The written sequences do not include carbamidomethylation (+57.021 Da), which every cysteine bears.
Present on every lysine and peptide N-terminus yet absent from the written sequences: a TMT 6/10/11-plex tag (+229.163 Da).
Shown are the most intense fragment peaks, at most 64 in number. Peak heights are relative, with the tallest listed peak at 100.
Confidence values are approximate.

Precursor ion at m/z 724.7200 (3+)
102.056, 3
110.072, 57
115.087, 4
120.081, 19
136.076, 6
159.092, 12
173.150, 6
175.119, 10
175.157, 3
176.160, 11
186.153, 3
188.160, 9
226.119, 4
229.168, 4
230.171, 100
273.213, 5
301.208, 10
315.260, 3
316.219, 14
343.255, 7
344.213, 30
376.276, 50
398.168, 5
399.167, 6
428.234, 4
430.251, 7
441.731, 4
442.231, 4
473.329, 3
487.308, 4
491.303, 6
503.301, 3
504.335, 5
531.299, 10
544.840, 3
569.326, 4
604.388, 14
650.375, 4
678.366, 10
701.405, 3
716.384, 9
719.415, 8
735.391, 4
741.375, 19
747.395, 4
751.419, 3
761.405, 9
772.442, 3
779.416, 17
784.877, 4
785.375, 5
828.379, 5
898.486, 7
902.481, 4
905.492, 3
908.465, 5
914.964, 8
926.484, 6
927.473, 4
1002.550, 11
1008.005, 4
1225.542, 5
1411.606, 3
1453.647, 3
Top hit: NPQGDWSRPWDLDK
Assignment confidence: highly likely
Chemical formula: C92[13C]8H148N24[15N]2O28; Calculated mass: 2171.1165 Da; Precursor error: +9.9 ppm; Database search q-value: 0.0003; Protein: Coiled-coil domain-containing protein 9B (Ccdc9b, A3KGF9); Protein positions: 268-281; Taxon: Mus musculus; Neutral mass: 2171.138 Da
Fragment annotation: imm(W) 159.092, intact tag 230.171, a1 316.219, b1 344.213, y1 376.276, PQGD internal 398.168, PWD internal 399.167, y2 491.303, b3 569.326, y3 604.388, y4-18 701.405, y9^2+ 716.384, y4 719.415, b5 741.375, b11^2+ 784.877, b11^2+ 13C 785.375, y5 905.492, y13^2+ 914.964, y6 1002.550

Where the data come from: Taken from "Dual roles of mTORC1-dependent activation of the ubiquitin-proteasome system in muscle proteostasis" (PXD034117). Origin (species): Mus musculus. Experimental condition: material: skeletal muscle. The digest was prepared with trypsin. Mass spectrometer: Q Exactive HF.